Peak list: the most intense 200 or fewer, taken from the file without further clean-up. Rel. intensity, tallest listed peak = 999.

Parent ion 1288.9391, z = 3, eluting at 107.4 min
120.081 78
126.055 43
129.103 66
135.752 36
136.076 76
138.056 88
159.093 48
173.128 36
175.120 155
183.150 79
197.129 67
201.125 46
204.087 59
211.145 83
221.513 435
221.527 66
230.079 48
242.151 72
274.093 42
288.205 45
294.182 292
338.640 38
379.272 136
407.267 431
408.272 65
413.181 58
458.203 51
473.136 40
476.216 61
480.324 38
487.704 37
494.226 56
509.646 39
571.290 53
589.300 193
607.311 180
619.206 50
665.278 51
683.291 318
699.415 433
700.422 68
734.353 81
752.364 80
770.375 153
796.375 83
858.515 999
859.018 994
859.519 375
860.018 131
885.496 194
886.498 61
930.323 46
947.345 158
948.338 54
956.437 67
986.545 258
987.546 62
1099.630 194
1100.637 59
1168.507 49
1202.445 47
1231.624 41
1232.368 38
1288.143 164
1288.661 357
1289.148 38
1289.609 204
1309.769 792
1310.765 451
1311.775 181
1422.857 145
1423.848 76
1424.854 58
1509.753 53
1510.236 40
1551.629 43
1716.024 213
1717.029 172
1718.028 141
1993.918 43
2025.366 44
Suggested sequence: DNMEEDNVEESEEEGPWEPPVLPILTWPVLQSR isolated at M+1
Confidence: 90%
PTMs: none; Molecular formula: C170H255N41O60S; Source protein: Protein deacetylase HDAC6 (HDAC6, Q9UBN7); Location: 448-480; Protein's organism: Homo sapiens; Stretches of unproven order: D1-N2, M3-E5, D6-V8, E9-E18, P19-V21, P23-I24, P28-S32
Marked peaks: 858.52 is y15 2+, 859.02 is y15 2+ M+1, 1309.77 is y11, 1310.77 is y11 M+1, 699.42 is y6, 407.27 is PPVL internal, 859.52 is y15 2+ M+2, 294.18 is PPV internal, 986.55 is y8, 1716.02 is y15, 1099.63 is y9, 885.50 is y7, 1311.78 is y11 M+2, 1717.03 is y15 M+1, 947.35 is b8, 175.12 is y1, 1422.86 is y12, 1718.03 is y15 M+2, 860.02 is y15 2+ M+3, 211.15 is LP internal, 183.15 is LP-CO internal, 1423.85 is y12 M+1, 242.15 is LQ internal, 700.42 is y6 M+1, 197.13 is PV internal, 408.27 is PPVL internal M+1, 987.55 is y8 M+1, 886.50 is y7 M+1, 1100.64 is y9 M+1, 1424.85 is y12 M+2, 413.18 is PWE internal, 619.21 is b5, 230.08 is b2, 159.09 is imm W, 930.32 is b8-NH3, 473.14 is b4-NH3

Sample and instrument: The sample is from Homo sapiens. Sample details: material: kidney tissue; method: LC-MS/MS, Q Exactive HF. The protease here was trypsin. Note that fragmentation was by HCD.